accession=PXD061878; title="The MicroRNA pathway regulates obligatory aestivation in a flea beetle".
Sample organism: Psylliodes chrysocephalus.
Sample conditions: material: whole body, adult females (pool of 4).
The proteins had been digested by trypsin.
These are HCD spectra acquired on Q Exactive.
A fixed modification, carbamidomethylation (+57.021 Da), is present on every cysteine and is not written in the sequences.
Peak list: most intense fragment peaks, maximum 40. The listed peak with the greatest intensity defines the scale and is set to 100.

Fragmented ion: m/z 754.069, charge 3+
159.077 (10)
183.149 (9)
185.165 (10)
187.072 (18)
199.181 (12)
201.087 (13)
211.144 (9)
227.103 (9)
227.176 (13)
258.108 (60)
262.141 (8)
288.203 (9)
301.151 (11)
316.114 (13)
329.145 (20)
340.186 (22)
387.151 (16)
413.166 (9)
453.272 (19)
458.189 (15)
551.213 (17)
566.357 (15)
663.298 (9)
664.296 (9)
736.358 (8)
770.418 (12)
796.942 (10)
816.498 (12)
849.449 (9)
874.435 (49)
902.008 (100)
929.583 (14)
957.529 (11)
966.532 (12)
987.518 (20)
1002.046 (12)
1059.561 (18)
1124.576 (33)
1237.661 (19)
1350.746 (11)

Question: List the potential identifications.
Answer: AADAEPLEILLHLPLLCEDK
Estimated probability: 0.99

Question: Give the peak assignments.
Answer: 262.141 -> y2+; 551.213 -> y4+; 664.296 -> y5+; 874.435 -> y7+; 987.518 -> y8+; 1124.576 -> y9+; 1237.661 -> y10+; 1350.746 -> y11+; 796.942 -> y13++; 902.008 -> y15++; 966.532 -> y16++; 1002.046 -> y17++; 1059.561 -> y18++; 258.108 -> b3+; 329.145 -> b4+; 458.189 -> b5+; 957.529 -> y16-H2O++; 301.151 -> a4+; 159.077 -> internal-AD-CO; 183.149 -> internal-PL-CO; 187.072 -> internal-AD; 199.181 -> internal-IL-CO; 201.087 -> internal-AE; 211.144 -> internal-PL; 227.103 -> internal-EP; 227.176 -> internal-IL; 316.114 -> internal-DAE; 340.186 -> internal-EPL; 387.151 -> internal-ADAE; 413.166 -> internal-DAEP; 453.272 -> internal-PLEI; 566.357 -> internal-PLEIL

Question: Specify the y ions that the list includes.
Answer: y2, y4, y5, y7, y8, y9, y10, y11, y13, y15, y16, y17 and y18.

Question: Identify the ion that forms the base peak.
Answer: The annotation at m/z 902.008 is y15++, which stands for the last 15 residues (PLEILLHLPLLCEDK), charge 2+.